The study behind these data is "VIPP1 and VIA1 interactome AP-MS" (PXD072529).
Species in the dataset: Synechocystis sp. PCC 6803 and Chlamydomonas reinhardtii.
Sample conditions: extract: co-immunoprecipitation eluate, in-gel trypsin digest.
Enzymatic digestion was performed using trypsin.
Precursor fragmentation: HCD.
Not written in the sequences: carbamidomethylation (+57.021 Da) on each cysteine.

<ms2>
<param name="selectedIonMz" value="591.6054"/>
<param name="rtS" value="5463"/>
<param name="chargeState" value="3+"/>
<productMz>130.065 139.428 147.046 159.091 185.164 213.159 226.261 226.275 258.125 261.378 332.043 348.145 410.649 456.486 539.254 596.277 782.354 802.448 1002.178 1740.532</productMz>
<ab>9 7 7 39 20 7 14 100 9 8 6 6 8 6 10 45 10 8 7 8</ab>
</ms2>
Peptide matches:
1. LVAWYDNEWGYSNR [high]
Formula: C82H109N21O24
Monoisotopic mass: 1771.7954 Da
Error: -0.6 ppm
Neutral mass: 1771.794 Da
Order taken from the database: L1-V2, A3-E8, Y11-R14
Ion assignments: 539.25 is y4 | 596.28 is y5 | 782.35 is y6 | 213.16 is b2 | 185.16 is a2 | 159.09 is immonium W